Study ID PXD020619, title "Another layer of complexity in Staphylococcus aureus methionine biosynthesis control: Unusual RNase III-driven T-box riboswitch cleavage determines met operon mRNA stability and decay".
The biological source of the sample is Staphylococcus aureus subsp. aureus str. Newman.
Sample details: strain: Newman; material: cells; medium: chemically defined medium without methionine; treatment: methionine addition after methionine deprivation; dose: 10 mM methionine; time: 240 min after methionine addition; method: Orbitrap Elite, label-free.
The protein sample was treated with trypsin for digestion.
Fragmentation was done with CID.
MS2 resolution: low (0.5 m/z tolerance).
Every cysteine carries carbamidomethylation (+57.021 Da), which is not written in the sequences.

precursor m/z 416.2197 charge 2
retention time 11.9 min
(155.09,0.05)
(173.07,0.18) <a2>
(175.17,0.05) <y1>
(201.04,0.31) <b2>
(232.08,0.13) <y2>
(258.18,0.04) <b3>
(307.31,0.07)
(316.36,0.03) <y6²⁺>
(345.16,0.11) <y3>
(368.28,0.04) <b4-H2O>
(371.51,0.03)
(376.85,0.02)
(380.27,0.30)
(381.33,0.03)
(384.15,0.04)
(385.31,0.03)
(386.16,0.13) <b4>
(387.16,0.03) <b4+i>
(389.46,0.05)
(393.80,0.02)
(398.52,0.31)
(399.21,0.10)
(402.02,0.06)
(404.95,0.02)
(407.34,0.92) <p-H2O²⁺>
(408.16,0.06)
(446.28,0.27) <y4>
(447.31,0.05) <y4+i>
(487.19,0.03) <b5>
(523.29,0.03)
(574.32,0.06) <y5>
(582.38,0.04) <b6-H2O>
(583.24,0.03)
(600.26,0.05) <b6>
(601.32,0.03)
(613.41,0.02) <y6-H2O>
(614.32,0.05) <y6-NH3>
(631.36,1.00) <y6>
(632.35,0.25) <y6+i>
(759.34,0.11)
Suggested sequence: AEGQTLGR
Conf.: 99%
Mass error: +0.3 ppm
Explained intensity: 73%
Backbone bonds with an ion: 6 of 7
Protein match: Large ribosomal subunit protein uL13 (rplM, A6QJ60)
Location: 21-28
Protein's organism: Staphylococcus aureus
Order taken from the database: A1-E2